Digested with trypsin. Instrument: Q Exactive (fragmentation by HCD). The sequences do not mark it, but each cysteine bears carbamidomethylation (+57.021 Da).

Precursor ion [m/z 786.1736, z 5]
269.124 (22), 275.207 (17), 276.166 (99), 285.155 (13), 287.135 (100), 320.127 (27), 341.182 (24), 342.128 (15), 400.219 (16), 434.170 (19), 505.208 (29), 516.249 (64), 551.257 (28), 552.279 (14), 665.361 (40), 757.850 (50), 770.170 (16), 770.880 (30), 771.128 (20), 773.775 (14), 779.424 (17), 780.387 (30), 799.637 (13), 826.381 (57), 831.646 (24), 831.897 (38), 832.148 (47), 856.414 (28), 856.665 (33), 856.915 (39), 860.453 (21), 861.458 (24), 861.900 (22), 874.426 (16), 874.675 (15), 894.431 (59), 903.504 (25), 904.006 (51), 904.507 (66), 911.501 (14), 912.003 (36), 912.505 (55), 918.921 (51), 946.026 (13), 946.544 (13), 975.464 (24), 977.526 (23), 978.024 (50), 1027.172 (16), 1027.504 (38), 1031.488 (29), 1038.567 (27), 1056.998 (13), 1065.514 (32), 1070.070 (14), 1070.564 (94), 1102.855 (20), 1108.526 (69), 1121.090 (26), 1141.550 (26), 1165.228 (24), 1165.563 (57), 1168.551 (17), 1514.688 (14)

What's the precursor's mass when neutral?
Using (m/z − 1.00728) × 5, the mass is 3925.832 Da.

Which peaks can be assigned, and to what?
internal TNA 287.135 | y2 276.166 | y29+++ 1108.526 | y8++ 516.249 | y7 894.431 | y14++ 826.381 | y31+++ 13C 1165.563 | y16++ 918.921 | y13++ 757.850 | y5 665.361 | y27+++ 13C 1027.504 | y28+++ 1065.514 | y6 780.387 | b5 505.208 | y8 1031.488 | y14+++ 551.257 | b3 320.127 | y30+++ 1141.550 | y17++ 975.464 | y31+++ 1165.228 | y15++ 861.900 | internal TNA-H2O 269.124 | b4 434.170 | y9 1168.551 | y27+++ 1027.172 | y4 552.279 | y13 1514.688 | internal NAV 285.155 | y18++ 1056.998

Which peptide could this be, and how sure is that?
AM[Oxidation]TNAVEDAGIRPEEITYINAHGTSTHHNDLFETR [99%]

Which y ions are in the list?
y2, y4, y5, y6, y7, y8, y9, y13, y14, y15, y16, y17, y18, y27, y28, y29, y30 and y31.